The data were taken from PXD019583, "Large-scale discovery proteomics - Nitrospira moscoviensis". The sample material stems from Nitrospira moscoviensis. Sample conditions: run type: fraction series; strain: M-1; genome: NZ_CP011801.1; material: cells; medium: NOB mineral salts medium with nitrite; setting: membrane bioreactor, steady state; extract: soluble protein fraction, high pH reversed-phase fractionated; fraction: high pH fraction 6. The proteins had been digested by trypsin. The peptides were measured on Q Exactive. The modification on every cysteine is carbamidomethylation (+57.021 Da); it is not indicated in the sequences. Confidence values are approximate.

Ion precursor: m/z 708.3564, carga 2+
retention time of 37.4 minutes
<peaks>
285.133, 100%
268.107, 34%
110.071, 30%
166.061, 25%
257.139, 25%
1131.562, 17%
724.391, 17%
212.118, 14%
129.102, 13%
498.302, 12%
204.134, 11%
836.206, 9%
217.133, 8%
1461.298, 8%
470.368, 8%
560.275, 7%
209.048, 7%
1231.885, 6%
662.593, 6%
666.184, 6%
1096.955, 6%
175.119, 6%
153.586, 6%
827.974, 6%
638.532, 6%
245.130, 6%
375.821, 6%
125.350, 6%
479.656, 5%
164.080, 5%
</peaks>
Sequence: FHPFYPEHTLK (90%)
Formula: C70H94N16O16
Theoretical neutral mass: 1414.7034 Da
Bonds covered: 3 of 10
Order taken from the database: F1-H2, P3-Y5, P6-E7, H8-K11
Peak labels: [(110.071, "imm H"), (129.102, "y1-H2O"), (217.133, "int. PF-CO"), (245.130, "int. PF"), (257.139, "a2"), (285.133, "b2"), (498.302, "y4"), (724.391, "y6"), (1131.562, "y9")]